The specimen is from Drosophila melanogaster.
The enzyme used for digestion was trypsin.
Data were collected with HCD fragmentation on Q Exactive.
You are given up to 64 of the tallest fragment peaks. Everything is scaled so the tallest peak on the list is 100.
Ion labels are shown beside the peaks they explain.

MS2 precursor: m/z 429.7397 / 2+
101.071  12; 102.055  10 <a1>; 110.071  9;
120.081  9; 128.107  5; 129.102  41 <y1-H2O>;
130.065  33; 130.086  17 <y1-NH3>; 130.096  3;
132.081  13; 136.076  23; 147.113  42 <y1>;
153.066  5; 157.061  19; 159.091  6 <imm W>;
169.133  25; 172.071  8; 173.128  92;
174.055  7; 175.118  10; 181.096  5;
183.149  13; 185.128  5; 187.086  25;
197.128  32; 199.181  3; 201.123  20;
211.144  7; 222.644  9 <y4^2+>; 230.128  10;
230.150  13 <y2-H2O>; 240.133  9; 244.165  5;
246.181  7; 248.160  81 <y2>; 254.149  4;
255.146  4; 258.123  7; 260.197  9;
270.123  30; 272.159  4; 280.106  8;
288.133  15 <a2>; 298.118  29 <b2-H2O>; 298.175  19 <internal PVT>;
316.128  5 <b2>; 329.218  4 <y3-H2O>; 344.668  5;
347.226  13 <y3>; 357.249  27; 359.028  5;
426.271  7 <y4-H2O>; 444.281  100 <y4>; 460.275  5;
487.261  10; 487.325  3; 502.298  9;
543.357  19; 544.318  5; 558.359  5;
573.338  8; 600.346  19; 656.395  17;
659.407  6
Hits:
  EWVPVTK (99%)
Modified residues: none
Elemental formula: C41H63N9O11
Theoretical neutral mass: 857.4647 Da
Precursor error: +0.2 ppm
Share of listed intensity explained: 40%
Backbone bonds with an ion: 5 of 6
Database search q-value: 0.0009
Organism: Drosophila melanogaster
Observed mass: 857.465 Da
Residues the ladder does not order: E1-W2